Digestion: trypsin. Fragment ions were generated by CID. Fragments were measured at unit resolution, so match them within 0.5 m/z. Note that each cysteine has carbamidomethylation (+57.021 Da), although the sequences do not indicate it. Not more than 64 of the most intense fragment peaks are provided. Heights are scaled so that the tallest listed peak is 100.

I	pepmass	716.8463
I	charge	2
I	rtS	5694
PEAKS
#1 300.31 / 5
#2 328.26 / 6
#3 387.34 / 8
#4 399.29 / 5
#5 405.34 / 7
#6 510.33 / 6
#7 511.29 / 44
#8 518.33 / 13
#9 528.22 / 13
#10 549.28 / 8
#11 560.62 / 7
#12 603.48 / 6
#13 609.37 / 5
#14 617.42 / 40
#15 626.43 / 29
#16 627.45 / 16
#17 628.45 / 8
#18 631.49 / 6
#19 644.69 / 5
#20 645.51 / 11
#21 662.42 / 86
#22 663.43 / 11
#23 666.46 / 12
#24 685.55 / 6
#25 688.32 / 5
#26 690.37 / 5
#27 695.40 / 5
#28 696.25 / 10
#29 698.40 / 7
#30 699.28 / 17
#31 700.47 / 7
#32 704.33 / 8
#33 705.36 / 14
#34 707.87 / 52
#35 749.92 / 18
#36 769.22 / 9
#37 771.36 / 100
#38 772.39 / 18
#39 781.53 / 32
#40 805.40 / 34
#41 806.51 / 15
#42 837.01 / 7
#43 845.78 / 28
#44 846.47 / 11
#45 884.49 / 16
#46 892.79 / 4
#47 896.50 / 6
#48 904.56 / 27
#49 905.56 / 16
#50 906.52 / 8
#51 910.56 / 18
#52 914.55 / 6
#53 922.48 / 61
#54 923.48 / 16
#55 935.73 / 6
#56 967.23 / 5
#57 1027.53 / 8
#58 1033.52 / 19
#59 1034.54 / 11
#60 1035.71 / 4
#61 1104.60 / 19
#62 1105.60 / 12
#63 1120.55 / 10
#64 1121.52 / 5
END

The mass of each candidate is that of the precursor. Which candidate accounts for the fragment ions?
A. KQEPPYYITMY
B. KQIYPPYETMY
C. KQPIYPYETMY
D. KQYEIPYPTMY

D.

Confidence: 99%
Ions assigned:
* 511.29 = y4
* 771.36 = y6
* 884.49 = y7
* 549.28 = b4
* 662.42 = b5
* 922.48 = b7
* 510.33 = b8++
* 1120.55 = b9
* 626.43 = b10++
* 904.56 = b7-H2O
* 707.87 = precursor-H2O++
* 663.43 = b5 isotope
* 772.39 = y6 isotope
* 905.56 = b7-H2O isotope
* 923.48 = b7 isotope
* 1121.52 = b9 isotope